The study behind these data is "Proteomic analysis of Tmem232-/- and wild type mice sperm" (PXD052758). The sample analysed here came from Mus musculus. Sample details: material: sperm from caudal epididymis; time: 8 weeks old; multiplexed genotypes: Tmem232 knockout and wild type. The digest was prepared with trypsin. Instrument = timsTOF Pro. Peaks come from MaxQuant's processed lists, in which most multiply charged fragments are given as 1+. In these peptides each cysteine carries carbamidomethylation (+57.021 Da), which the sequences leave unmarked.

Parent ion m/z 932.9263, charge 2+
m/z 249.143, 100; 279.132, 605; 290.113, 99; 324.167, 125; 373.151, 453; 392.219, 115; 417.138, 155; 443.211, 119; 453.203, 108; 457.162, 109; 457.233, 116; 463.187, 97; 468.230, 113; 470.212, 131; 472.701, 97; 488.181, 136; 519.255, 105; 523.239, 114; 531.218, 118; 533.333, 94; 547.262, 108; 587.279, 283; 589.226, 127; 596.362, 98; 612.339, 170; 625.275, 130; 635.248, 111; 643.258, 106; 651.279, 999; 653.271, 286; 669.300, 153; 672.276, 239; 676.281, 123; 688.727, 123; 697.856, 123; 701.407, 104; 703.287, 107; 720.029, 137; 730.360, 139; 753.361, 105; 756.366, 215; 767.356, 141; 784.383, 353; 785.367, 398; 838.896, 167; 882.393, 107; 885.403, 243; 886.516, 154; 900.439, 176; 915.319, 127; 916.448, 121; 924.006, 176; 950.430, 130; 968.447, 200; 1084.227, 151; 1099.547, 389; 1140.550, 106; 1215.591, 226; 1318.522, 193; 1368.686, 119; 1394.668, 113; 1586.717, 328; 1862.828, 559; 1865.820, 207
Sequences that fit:
1) HSVESMITTLDP[Oxidation]GMAPY (65%)
2) HSVESMITTLDPGM[Oxidation]APY (5%)
Too few site-determining ions to place the modification firmly.
Identified fragments, taking the likeliest candidate: 279.132 (y2), 324.167 (b3), 373.151 (int(P[Oxidation]GMA)), 443.211 (b8 2+), 453.203 (b4), 651.279 (y6), 653.271 (b6-H2O), 885.403 (b8), 968.447 (b9-H2O), 1099.547 (b10), 1586.717 (b15)